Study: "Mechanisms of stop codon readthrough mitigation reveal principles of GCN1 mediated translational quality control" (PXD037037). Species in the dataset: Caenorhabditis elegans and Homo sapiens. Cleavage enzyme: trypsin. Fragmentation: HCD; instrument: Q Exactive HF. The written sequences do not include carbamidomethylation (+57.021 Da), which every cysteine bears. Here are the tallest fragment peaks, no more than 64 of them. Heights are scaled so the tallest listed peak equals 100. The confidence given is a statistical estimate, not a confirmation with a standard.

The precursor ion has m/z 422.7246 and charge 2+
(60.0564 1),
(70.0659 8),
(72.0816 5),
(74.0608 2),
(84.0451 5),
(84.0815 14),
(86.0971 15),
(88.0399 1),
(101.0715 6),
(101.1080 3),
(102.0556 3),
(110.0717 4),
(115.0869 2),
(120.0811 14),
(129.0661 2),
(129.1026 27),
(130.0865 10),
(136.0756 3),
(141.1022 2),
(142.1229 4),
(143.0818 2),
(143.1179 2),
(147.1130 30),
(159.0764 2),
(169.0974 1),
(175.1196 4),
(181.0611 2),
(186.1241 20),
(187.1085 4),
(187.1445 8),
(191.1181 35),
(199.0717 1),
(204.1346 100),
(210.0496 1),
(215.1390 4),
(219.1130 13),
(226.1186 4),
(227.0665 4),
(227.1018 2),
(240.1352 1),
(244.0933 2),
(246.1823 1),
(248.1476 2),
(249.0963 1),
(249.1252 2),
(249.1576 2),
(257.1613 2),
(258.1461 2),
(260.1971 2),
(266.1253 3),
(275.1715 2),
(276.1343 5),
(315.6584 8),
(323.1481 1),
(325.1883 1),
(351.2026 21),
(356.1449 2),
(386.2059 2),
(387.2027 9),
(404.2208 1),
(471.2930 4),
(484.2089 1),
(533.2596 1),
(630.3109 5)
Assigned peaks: 70.0659 is imm P | 74.0608 is imm T | 84.0451 is imm E-18 | 84.0815 is imm K-17 | 86.0971 is imm L/I | 101.0715 is imm Q | 101.1080 is imm K | 102.0556 is imm E | 129.1026 is y1-18 | 130.0865 is y1-17 | 147.1130 is y1 | 187.1445 is a2 | 215.1390 is b2 | 257.1613 is y2-18 | 258.1461 is y2-17 | 275.1715 is y2 | 315.6584 is y5^2+ | 356.1449 is internal PEE | 386.2059 is y3-18 | 533.2596 is y4 | 630.3109 is y5
Call: ITPEEQK (confidence 0.95)
PTMs: none
Monoisotopic mass: 843.4338 Da
Mass error: +1.0 ppm
Intensity explained: 35%
Bond coverage: 4 of 6
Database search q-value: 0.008
Taxon: Caenorhabditis elegans
Precursor neutral mass: 843.435 Da
Stretches of unproven order: I1-T2